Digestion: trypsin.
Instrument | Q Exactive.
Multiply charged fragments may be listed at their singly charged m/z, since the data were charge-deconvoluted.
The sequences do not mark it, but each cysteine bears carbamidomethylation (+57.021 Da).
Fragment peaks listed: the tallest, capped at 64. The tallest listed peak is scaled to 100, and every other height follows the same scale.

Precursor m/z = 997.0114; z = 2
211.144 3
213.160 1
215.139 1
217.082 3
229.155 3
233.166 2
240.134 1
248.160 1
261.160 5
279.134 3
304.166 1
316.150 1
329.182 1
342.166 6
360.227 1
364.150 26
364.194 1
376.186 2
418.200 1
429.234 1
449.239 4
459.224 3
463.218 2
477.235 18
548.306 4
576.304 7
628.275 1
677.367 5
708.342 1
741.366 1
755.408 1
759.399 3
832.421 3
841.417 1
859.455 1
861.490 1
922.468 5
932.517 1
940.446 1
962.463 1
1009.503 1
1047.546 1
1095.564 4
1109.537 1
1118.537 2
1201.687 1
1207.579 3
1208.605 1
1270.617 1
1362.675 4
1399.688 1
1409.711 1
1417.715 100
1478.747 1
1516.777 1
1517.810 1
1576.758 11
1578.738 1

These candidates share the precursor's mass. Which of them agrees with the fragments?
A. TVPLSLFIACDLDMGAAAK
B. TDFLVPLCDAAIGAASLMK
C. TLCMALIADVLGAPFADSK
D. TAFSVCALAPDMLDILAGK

B, i.e. TDFLVPLCDAAIGAASLMK.

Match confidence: 0.99
Annotated peaks: 211.144 [internal PL], 213.160 [internal LV], 217.082 [b2], 233.166 [internal FL-CO], 261.160 [internal FL], 360.227 [internal FLV], 364.150 [b3], 376.186 [internal DFL], 449.239 [a4], 459.224 [b4-H2O], 477.235 [b4], 548.306 [a5], 576.304 [b5], 628.275 [internal PLCDAA], 677.367 [y7], 861.490 [y9], 932.517 [y10], 1047.546 [y11], 1207.579 [y12], 1399.688 [y14-H2O], 1417.715 [y14], 1516.777 [y15]